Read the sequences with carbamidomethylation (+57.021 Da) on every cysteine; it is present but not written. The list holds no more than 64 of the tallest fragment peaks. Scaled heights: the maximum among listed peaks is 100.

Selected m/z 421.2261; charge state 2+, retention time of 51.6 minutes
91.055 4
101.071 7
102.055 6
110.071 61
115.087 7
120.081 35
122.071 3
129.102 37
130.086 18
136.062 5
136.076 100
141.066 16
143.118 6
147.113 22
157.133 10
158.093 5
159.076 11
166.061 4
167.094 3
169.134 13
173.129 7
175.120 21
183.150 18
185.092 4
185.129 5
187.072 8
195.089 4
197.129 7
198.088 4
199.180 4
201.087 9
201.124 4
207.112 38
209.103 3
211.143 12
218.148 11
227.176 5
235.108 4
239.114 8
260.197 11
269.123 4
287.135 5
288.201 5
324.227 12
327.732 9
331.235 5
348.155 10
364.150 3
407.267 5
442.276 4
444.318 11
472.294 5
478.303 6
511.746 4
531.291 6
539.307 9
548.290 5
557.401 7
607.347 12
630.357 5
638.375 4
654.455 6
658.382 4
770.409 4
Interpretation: AYEAFLK
Conf.: 99%
Monoisotopic mass: 840.4382 Da
Matched intensity: 44%
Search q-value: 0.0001
Precursor neutral mass: 840.438 Da
Annotation: 102.055 imm. E, 120.081 imm. F, 129.102 y1-18, 130.086 y1-17, 136.076 imm. Y, 147.113 y1, 207.112 a2, 235.108 b2, 260.197 y2, 348.155 internal EAF, 364.150 b3, 407.267 y3, 478.303 y4, 607.347 y5, 770.409 y6

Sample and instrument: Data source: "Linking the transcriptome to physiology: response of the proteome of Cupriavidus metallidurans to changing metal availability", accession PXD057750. The specimen is from Cupriavidus metallidurans CH34. The sample: medium: Tris-buffered mineral salt medium with sodium gluconate. Proteolysis: trypsin. Setup: Orbitrap Exploris 480, HCD.